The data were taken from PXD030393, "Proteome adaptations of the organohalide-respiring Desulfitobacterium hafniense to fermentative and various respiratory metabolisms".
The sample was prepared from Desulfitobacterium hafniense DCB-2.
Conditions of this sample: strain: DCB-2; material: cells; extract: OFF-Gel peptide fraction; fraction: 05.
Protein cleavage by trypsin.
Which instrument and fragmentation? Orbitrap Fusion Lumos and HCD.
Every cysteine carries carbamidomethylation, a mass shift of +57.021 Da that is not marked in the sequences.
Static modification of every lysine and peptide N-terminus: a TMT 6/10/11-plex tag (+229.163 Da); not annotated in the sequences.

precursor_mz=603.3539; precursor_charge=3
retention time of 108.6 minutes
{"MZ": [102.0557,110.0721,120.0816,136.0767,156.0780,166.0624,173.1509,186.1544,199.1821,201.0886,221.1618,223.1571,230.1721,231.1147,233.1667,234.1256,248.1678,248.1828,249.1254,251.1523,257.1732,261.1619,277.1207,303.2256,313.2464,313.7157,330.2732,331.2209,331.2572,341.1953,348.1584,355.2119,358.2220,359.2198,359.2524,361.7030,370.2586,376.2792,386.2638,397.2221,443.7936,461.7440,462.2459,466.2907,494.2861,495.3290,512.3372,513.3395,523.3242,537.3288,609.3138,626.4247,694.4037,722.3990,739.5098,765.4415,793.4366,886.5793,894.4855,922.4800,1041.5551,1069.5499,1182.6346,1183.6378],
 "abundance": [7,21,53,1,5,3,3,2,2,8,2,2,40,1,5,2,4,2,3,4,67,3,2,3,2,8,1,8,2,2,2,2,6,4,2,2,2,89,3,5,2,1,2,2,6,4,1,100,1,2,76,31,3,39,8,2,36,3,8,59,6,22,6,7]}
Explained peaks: 376.2792: y1 +K, 513.3395: y2 +H, 257.1732: y2++, 626.4247: y3 +I, 313.7157: y3++, 739.5098: y4 +L, 370.2586: y4++, 886.5793: y5 +F, 443.7936: y5++, 331.2209: b1 +T, 494.2861: b2 +Y, 609.3138: b3 +D, 722.3990: b4 +I, 793.4366: b5 +A, 922.4800: b6 +E, 1069.5499: b7 +F, 1182.6346: b8 +L, 359.2524: y1-NH3, 495.3290: y2-H2O, 303.2256: a1, 466.2907: a2, 694.4037: a4, 765.4415: a5, 894.4855: a6, 1041.5551: a7, 201.0886: internal AE, 223.1571: internal IH-CO, 233.1667: internal FL-CO, 249.1254: internal EF-CO, 251.1523: internal IH, 261.1619: internal FL, 277.1207: internal EF, 348.1584: internal AEF, 102.0557: immonium E, 110.0721: immonium H, 120.0816: immonium F, 136.0767: immonium Y, 230.1721: tag ion, 1183.6378: b8 isotope
Sequence: TYDIAEFLIHK (very strong)
Modified residues: only the fixed ones; Formula: C80[13C]8H136N16[15N]2O22; Theoretical neutral mass: 1807.0286 Da; Bond coverage: 10 of 10; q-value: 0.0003; Protein match: Glycolate oxidase iron-sulfur subunit (Dhaf_4517, B8FWM0); Protein positions: 289-299; Protein's organism: Desulfitobacterium hafniense; Measured neutral mass: 1807.040 Da